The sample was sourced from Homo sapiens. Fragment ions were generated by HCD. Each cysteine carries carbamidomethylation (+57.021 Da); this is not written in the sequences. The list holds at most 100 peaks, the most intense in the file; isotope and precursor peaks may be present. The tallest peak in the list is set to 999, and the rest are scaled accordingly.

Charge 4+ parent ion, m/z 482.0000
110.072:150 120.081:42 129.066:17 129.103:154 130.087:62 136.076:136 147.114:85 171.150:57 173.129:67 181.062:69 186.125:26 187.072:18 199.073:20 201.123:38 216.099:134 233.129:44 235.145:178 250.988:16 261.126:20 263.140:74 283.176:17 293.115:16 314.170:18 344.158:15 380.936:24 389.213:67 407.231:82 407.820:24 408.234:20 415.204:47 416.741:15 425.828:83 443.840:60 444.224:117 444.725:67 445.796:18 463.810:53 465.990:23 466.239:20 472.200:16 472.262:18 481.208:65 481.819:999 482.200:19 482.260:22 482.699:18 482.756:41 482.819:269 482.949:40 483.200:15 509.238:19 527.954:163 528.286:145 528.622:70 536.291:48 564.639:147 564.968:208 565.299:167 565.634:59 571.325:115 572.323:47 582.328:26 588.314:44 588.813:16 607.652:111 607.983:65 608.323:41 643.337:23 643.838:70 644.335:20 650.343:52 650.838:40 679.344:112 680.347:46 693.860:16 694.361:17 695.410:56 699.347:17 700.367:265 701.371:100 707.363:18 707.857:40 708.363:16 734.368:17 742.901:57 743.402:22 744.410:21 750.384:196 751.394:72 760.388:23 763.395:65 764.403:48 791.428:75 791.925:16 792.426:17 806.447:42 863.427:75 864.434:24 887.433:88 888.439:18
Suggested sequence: SQQPGKDALIHAGTNPYK
Confidence: fairly high
Formula: C84H133N25O27; Calculated mass: 1923.9803 Da; Error: -4.9 ppm; Explained intensity: 35%; Bond coverage: 9 of 17; Taxon: Homo sapiens; Measured neutral mass: 1923.971 Da; Residues whose order the peaks leave open: S1-Q2, G5-K6, D7-I10, G13-N15, P16-Y17
Labelled peaks: y1 at 147.11, y3 at 407.23, y6 at 679.34, y7 at 750.38, y8 at 887.43, y8^2 at 444.22, y12^2 at 650.34, y14^2 at 742.90, y15^2 at 791.43, y15^3 at 527.95, b2 at 216.10, b3 at 344.16, b11^2 at 588.31, y1-H2O at 129.10, y1-NH3 at 130.09, b2-NH3 at 199.07, b13-H2O^2 at 643.34, b13-NH3^2 at 643.84, b14-H2O^2 at 693.86, b14-NH3^2 at 694.36, internal PGK at 283.18, internal PGKDAL at 582.33, immonium H at 110.07, immonium Y at 136.08, y3 isotope at 408.23, y8^2 isotope at 444.73, y15^3 isotope at 528.29, y15^3 2nd isotope at 528.62, b11^2 isotope at 588.81, b13-NH3^2 isotope at 644.34, y6 isotope at 680.35, y14^2 isotope at 743.40, y7 isotope at 751.39, y15^2 isotope at 791.93, y15^2 2nd isotope at 792.43, y8 isotope at 888.44